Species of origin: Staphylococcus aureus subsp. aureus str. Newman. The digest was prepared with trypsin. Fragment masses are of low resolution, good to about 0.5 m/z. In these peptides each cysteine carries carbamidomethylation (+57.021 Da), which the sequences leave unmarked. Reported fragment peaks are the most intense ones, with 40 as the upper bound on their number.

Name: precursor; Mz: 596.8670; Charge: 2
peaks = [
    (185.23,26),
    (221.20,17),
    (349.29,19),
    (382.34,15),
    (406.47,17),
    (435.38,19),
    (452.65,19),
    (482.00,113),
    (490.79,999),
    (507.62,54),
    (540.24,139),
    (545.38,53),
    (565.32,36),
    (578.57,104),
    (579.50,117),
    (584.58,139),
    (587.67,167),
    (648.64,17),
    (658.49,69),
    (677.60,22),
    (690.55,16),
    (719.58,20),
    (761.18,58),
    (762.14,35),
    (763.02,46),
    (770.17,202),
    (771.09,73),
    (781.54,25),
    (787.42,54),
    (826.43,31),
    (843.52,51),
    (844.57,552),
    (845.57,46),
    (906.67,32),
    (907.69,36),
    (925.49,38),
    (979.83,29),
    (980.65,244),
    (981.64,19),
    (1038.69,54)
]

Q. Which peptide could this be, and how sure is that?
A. LVK[+8.0142]GELYNIK[+8.0142], probability 0.99

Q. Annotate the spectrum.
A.
  185.23 a2
  382.34 y3
  482.00 y8-18^2
  490.79 y8^2
  540.24 y9^2
  545.38 y4
  587.67 prec-18^2
  658.49 y5
  787.42 y6
  826.43 y7-18
  844.57 y7
  845.57 y7 iso1
  907.69 b8-18
  925.49 b8
  980.65 y8
  981.64 y8 iso1
  1038.69 b9